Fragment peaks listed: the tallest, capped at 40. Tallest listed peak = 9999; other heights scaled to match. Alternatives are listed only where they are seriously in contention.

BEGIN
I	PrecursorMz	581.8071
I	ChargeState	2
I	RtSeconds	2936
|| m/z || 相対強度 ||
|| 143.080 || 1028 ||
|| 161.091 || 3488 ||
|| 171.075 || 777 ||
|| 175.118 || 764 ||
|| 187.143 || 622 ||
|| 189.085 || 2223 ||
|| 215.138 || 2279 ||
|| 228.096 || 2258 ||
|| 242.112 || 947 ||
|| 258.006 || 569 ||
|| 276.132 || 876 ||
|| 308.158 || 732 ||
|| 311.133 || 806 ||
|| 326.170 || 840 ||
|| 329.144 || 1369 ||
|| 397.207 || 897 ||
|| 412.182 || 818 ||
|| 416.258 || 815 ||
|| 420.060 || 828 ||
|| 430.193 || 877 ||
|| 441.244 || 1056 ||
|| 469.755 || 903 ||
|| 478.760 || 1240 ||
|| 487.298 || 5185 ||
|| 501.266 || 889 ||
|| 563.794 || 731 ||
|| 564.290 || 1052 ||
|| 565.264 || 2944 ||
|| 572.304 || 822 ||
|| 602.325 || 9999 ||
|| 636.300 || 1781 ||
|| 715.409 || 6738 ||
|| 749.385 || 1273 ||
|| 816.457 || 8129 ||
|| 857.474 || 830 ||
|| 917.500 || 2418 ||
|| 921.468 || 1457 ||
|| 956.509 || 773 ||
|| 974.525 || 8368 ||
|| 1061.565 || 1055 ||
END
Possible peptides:
1. TSGTTIDAQLR, 99%
Mods: none; Molecular formula: C47H83N15O19; Calculated monoisotopic mass: 1161.5990 Da; Bond coverage: 9 of 10; Specificity: one end was not made by the enzyme
Peak annotations: a2 at 161.09; b2-H2O at 171.08; y1 at 175.12; int. TI-CO at 187.14; b2 at 189.09; int. TI at 215.14; b3-H2O at 228.10; b4-H2O at 329.14; y3 at 416.26; b5-H2O at 430.19; y9-H2O++ at 478.76; y4 at 487.30; y5 at 602.33; y6 at 715.41; y7 at 816.46; y8 at 917.50; y9-H2O at 956.51; y9 at 974.53; y10 at 1061.57

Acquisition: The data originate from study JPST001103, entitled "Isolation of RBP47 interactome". Material from Arabidopsis thaliana was analysed. Conditions of this sample: material: leaf; extract: anti-GFP immunoprecipitate, on-bead tryptic digest. The proteins underwent trypsin digestion. Source instrument: LTQ Orbitrap.